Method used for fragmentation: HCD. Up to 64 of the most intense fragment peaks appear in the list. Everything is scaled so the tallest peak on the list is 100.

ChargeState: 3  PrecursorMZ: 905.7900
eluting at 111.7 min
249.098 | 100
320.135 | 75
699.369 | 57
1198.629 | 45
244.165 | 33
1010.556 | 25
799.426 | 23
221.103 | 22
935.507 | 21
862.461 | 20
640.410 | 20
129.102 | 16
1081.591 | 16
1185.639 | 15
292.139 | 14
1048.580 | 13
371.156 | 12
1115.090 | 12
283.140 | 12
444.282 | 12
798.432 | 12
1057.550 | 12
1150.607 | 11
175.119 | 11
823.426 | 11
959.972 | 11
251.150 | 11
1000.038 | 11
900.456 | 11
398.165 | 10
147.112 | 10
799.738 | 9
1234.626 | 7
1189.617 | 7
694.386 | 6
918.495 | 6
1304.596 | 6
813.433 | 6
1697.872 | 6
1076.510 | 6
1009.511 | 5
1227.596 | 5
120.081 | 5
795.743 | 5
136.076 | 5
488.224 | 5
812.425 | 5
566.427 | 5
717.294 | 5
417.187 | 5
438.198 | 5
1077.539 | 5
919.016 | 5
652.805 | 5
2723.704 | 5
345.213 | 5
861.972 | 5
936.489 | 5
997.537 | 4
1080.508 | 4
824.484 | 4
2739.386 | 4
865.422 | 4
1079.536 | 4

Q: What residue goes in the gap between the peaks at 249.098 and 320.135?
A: Subtraction gives 71.037, which matches the residue mass of alanine (A) (71.037).

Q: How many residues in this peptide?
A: A total of 25 residues.

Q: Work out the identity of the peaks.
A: {"y1-H2O": 129.102, "imm. Y": 136.076, "y1": 147.112, "a2": 221.103, "y2": 244.165, "b2": 249.098, "internal HI": 251.150, "internal PAN": 283.140, "a3": 292.139, "b3": 320.135, "y3": 345.213, "internal PAND": 398.165, "b4": 417.187, "b5": 488.224, "y7": 699.369, "b7": 717.294, "y8": 798.432, "y15++": 812.425, "y16++": 861.972, "y17++": 918.495, "y9": 935.507, "y18++": 1000.038, "y10": 1048.580, "y11": 1185.639, "y22-H2O++": 1189.617, "y22++": 1198.629, "b23-H2O++": 1227.596}

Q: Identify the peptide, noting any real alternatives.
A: (pyro)-QHAPANDYLVTSHIHLHVPEGATPK (0.99)

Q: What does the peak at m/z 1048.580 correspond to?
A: The ion observed at m/z 1048.580 is y10. It represents the last 10 residues (LHVPEGATPK), charge 1+.

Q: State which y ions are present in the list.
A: y1, y2, y3, y7, y8, y9, y10, y11, y15, y16, y17, y18 and y22.

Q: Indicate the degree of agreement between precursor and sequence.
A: m/z (calc) = 905.7928; error = -3.1 ppm.

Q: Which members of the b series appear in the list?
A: b2, b3, b4, b5 and b7.